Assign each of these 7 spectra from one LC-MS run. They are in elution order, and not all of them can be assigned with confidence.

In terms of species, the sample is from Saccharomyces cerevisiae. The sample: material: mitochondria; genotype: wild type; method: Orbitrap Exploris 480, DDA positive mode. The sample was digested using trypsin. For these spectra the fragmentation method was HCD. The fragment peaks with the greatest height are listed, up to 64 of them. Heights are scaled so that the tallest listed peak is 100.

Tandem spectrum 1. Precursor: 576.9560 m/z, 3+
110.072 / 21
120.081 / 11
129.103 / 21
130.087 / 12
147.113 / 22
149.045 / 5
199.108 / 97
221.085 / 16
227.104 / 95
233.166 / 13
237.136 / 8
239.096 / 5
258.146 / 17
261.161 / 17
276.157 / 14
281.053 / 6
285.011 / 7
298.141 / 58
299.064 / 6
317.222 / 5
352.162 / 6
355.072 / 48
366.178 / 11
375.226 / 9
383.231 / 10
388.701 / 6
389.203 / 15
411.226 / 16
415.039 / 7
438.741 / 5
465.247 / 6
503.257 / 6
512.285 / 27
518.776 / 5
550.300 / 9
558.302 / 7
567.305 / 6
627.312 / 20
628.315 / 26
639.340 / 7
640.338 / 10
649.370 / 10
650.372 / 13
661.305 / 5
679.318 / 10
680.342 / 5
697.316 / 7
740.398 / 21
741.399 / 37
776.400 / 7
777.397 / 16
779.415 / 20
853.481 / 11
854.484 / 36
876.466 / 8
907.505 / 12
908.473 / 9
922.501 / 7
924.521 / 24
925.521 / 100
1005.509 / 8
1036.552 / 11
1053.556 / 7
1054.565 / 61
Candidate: no reliable match
Neutral mass: 1727.846 Da

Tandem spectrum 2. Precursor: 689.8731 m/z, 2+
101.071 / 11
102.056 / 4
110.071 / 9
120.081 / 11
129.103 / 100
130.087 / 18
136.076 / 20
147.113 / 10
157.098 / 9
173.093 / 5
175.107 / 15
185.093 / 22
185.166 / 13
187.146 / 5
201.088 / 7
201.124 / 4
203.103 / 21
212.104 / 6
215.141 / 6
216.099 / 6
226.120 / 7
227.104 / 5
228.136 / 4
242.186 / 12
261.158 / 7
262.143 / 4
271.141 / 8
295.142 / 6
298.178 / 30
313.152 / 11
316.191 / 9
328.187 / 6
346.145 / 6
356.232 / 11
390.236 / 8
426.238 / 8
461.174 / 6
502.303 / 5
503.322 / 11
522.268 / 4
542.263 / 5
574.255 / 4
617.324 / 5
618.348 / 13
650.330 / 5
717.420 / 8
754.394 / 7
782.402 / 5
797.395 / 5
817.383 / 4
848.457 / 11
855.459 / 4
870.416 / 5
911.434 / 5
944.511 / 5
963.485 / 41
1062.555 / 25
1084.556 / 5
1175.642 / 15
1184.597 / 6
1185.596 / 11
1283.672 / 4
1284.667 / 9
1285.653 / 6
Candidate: TTLVDMVDLKDK as its M+1 isotope
Posterior probability: 0.99
Next best: none in contention
Theoretical neutral mass: 1376.7221 Da
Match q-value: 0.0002
Neutral mass: 1377.732 Da (M+1 peak)
Peak identities: 147.11 (y1), 262.14 (y2), 390.24 (y3), 503.32 (y4), 618.35 (y5), 717.42 (y6), 848.46 (y7), 963.49 (y8), 1062.56 (y9), 1175.64 (y10), 203.10 (b2), 316.19 (b3), 129.10 (y1-H2O), 130.09 (y1-NH3), 185.09 (b2-H2O), 298.18 (b3-H2O), 175.11 (a2), 328.19 (internal LVD), 346.15 (internal VDM), 461.17 (internal DMVD)

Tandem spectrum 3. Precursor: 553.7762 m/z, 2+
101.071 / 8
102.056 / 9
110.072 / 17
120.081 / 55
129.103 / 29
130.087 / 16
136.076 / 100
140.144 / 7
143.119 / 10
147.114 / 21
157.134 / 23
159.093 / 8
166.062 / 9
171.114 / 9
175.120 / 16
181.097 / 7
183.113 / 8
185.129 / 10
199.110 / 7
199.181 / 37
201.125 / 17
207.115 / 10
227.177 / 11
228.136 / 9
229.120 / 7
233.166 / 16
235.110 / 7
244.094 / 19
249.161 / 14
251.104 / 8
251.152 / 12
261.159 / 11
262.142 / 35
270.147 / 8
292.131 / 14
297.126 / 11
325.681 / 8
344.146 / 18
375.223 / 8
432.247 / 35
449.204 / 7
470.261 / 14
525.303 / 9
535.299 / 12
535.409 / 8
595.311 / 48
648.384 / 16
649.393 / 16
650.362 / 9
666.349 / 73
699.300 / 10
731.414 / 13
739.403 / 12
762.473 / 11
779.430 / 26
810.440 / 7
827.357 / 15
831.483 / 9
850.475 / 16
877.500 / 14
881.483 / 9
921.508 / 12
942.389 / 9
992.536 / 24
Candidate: unassigned
Neutral mass: 1105.538 Da

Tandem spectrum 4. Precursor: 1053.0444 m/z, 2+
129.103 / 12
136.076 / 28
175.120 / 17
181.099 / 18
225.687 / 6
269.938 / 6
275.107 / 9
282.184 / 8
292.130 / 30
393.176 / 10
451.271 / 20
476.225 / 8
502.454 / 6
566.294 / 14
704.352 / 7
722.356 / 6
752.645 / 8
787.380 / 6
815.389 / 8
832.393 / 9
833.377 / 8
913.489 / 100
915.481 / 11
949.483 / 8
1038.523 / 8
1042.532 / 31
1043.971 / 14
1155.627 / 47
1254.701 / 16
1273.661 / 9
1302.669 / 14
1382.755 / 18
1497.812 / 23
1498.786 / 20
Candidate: YQTTLDQVLEPHIDYLR as its M+1 isotope
Posterior probability: 0.99
Next best: none in contention
Theoretical neutral mass: 2103.0637 Da
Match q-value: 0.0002
Neutral mass: 2104.074 Da (M+1 peak)
Peak identities: 175.12 (y1), 451.27 (y3), 566.29 (y4), 913.49 (y7), 1042.53 (y8), 1155.63 (y9), 1254.70 (y10), 1382.76 (y11), 292.13 (b2), 393.18 (b3), 949.48 (b8), 275.11 (b2-NH3), 476.23 (b4-H2O), 832.39 (b7-H2O), 833.38 (b7-NH3), 704.35 (b12-H2O 2+), 136.08 (imm. Y)

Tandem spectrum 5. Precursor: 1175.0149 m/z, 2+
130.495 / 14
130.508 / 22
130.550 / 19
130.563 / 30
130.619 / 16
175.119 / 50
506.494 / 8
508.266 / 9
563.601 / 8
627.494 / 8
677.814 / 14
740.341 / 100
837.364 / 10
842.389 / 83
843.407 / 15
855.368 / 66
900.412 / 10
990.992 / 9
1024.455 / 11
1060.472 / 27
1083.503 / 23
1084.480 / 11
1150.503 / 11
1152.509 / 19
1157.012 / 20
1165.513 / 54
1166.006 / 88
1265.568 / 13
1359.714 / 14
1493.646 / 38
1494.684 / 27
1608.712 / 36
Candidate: MPSSFDVTERDLDDMTFGER as its M+1 isotope
Posterior probability: 0.90
Next best: none in contention
Theoretical neutral mass: 2347.0097 Da
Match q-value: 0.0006
Neutral mass: 2348.015 Da (M+1 peak)
Peak identities: 175.12 (y1), 740.34 (y6), 855.37 (y7), 677.81 (y11 2+), 842.39 (y14 2+), 1060.47 (y18 2+), 1150.50 (b10), 1265.57 (b11), 1493.65 (b13), 1608.71 (b14), 837.36 (y7-H2O), 1165.51 (prec-H2O 2+), 1166.01 (prec-NH3 2+)

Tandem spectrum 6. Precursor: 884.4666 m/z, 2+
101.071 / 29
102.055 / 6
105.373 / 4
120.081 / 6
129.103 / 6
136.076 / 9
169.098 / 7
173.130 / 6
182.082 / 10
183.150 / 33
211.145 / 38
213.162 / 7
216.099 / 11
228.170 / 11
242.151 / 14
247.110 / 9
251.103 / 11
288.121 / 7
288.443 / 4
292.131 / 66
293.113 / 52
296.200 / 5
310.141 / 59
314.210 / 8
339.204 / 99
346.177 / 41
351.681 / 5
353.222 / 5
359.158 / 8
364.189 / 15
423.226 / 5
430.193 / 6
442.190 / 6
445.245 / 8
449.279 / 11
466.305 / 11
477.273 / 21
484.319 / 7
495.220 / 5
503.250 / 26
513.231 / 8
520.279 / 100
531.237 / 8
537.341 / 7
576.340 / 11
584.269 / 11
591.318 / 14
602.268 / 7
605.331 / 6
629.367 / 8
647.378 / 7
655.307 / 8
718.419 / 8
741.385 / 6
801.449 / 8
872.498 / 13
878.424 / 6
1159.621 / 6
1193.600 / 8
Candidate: YSIIVAATASEAAPLQY
Posterior probability: 0.99
Next best: none in contention
Theoretical neutral mass: 1766.9091 Da
Precursor error: +5.4 ppm
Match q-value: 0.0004
Neutral mass: 1766.919 Da
Peak identities: 182.08 (y1), 310.14 (y2), 423.23 (y3), 520.28 (y4), 591.32 (y5), 878.42 (y8), 251.10 (b2), 364.19 (b3), 477.27 (b4), 576.34 (b5), 647.38 (b6), 718.42 (b7), 292.13 (y2-H2O), 293.11 (y2-NH3), 503.25 (y4-NH3), 346.18 (b3-H2O), 629.37 (b6-H2O), 801.45 (b8-H2O), 872.50 (b9-H2O), 449.28 (a4), 169.10 (internal AP), 183.15 (internal PL-CO), 211.15 (internal PL), 213.16 (internal IV), 242.15 (internal LQ), 288.12 (internal ASE), 296.20 (internal SII-H2O), 314.21 (internal SII), 339.20 (internal PLQ), 353.22 (internal AAPL), 359.16 (internal ASEA), 101.07 (imm. Q), 102.06 (imm. E), 136.08 (imm. Y)

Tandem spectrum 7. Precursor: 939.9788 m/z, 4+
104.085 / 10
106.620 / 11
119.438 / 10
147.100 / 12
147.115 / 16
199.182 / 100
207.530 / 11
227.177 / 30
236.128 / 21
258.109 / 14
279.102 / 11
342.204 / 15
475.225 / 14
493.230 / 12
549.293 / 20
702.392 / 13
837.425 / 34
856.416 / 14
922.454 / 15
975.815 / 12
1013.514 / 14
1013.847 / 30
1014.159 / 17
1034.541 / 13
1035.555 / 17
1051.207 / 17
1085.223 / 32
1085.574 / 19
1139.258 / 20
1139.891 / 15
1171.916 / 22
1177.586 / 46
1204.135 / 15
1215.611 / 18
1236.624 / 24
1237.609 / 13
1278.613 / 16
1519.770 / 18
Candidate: ILDYTIIEATAIKEDGSIVPGPSVGGSPEFITVSDK plus a calcium ion in place of two protons (+37.947 Da), site not determined
Posterior probability: 0.40
Next best: none in contention
Neutral mass: 3755.886 Da
Peak identities: 147.12 (y1), 549.29 (y5), 1035.56 (y9), 1236.62 (y12), 1519.77 (y15), 837.43 (y17 2+), 975.82 (y29 3+), 1013.51 (y30 3+), 1051.21 (y31 3+), 1139.26 (y33 3+), 1177.59 (y34 3+), 227.18 (b2), 342.20 (b3), 199.18 (a2), 279.10 (internal DY), 1013.85 (y30 3+ isotope)